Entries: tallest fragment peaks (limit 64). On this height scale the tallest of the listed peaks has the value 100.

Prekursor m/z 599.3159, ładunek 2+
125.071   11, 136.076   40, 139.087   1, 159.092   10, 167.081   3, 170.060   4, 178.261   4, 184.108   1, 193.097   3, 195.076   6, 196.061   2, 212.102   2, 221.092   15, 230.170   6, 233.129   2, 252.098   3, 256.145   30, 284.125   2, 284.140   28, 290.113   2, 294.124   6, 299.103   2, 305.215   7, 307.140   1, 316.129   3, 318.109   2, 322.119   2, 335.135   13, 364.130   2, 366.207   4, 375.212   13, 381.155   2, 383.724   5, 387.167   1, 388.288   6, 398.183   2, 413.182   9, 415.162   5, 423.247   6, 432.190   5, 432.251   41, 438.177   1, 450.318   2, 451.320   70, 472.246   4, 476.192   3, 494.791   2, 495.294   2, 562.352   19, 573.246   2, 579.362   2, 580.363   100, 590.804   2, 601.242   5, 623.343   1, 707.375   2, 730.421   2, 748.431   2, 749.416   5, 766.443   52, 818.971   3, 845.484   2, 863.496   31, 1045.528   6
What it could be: {"YGNPWEK(+304.21)": "95%"}
Modifications: a TMTpro tag on K7 | Monoisotopic mass: 1196.6151 Da | Precursor mass error: +1.8 ppm | Backbone bonds with an ion: 5 of 6 | Measured neutral mass: 1196.617 Da
Fragment assignments: 136.08 is imm Y | 159.09 is imm W | 184.11 is int NP-CO | 193.10 is a2 | 212.10 is int NP | 221.09 is b2 | 256.15 is int PW-CO | 284.14 is int PW | 305.22 is intact tag | 307.14 is a3 | 316.13 is int WE | 318.11 is b3-NH3 | 335.14 is b3 | 398.18 is int NPW | 413.18 is int PWE | 415.16 is b4-NH3 | 423.25 is y4-H2O++ | 432.19 is b4 | 432.25 is y4++ | 451.32 is y1 | 562.35 is y2-H2O | 580.36 is y2 | 590.80 is precursor-NH3++ | 601.24 is b5-NH3 | 748.43 is y3-H2O | 749.42 is y3-NH3 | 766.44 is y3 | 845.48 is y4-H2O | 863.50 is y4

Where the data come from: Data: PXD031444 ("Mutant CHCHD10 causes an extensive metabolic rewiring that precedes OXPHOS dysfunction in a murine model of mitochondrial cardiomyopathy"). The sample was sourced from Mus musculus. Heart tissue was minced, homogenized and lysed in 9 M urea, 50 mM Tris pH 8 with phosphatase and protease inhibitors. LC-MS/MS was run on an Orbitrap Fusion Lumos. Conditions of this sample: material: heart. The digest was prepared with trypsin. The measurements used Orbitrap Fusion Lumos as the mass spectrometer and HCD for fragmentation.